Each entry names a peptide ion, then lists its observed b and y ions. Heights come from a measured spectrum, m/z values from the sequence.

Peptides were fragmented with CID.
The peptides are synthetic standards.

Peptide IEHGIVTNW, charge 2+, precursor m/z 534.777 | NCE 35
mz 649.367 intens 999 b6
mz 864.457 intens 958 b8
mz 420.188 intens 513 y3
mz 550.298 intens 483 b5
mz 319.140 intens 381 y2
mz 205.097 intens 378 y1
mz 750.414 intens 326 b7
mz 519.256 intens 278 y4
mz 432.732 intens 82 b8 2+
mz 380.193 intens 58 b3
mz 437.214 intens 46 b4
mz 826.421 intens 27 y7
mz 689.362 intens 24 y6
mz 243.134 intens 23 b2
mz 632.340 intens 21 y5
mz 478.235 intens 7 y8 2+
mz 375.711 intens 7 b7 2+
mz 955.463 intens 6 y8
mz 413.714 intens 4 y7 2+
mz 325.187 intens 2 b6 2+
mz 219.111 intens 1 b4 2+

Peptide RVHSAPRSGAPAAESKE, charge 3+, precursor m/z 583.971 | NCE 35
mz 694.363 intens 999 b14 2+
mz 737.879 intens 251 b15 2+
mz 801.927 intens 225 b16 2+
mz 802.394 intens 225 y8
mz 629.842 intens 186 b13 2+
mz 363.187 intens 90 y3
mz 551.305 intens 80 b5
mz 510.278 intens 75 b10 2+
mz 594.323 intens 68 b12 2+
mz 563.267 intens 47 y5
mz 731.357 intens 39 y7
mz 492.230 intens 30 y4
mz 276.155 intens 27 y2
mz 276.156 intens 27 b5 2+
mz 402.733 intens 12 b7 2+
mz 797.403 intens 11 y16 2+
mz 946.448 intens 7 y10
mz 747.868 intens 7 y15 2+
mz 366.182 intens 6 y7 2+
mz 480.268 intens 6 b4
mz 446.249 intens 6 b8 2+
mz 600.304 intens 4 y12 2+
mz 648.358 intens 4 b6
mz 634.304 intens 4 y6
mz 859.416 intens 4 y9
mz 1019.549 intens 4 b10
mz 393.236 intens 3 b3
mz 240.638 intens 3 b4 2+
mz 679.339 intens 2 y14 2+
mz 1270.639 intens 1 y13
mz 430.211 intens 1 y9 2+
mz 891.491 intens 1 b8

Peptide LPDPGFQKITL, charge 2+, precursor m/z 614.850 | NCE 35
mz 903.530 intens 999 y8
mz 558.308 intens 720 y10 2+
mz 326.171 intens 625 b3
mz 549.303 intens 529 b10 2+
mz 996.551 intens 328 b9
mz 452.269 intens 270 y8 2+
mz 233.150 intens 235 y2
mz 498.779 intens 225 b9 2+
mz 883.467 intens 221 b8
mz 755.372 intens 180 b7
mz 1018.557 intens 114 y9
mz 627.314 intens 80 b6
mz 509.782 intens 79 y9 2+
mz 474.329 intens 73 y4
mz 602.387 intens 70 y5
mz 442.237 intens 59 b8 2+
mz 480.245 intens 56 b5
mz 211.144 intens 37 b2
mz 806.477 intens 35 y7
mz 1097.599 intens 30 b10
mz 1115.609 intens 29 y10
mz 749.456 intens 24 y6
mz 346.234 intens 22 y3
mz 423.224 intens 9 b4

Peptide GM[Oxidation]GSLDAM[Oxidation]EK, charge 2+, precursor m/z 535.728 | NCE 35
mz 866.392 intens 999 y8
mz 609.255 intens 565 y5
mz 722.339 intens 330 y6
mz 494.228 intens 322 y4
mz 809.371 intens 152 y7
mz 205.064 intens 148 b2
mz 462.202 intens 144 b5
mz 423.191 intens 137 y3
mz 349.118 intens 97 b4
mz 795.301 intens 87 b8
mz 507.218 intens 86 y9 2+
mz 276.155 intens 68 y2
mz 262.086 intens 62 b3
mz 924.344 intens 60 b9
mz 577.229 intens 59 b6
mz 433.700 intens 37 y8 2+
mz 648.266 intens 36 b7
mz 361.673 intens 28 y6 2+
mz 305.131 intens 9 y5 2+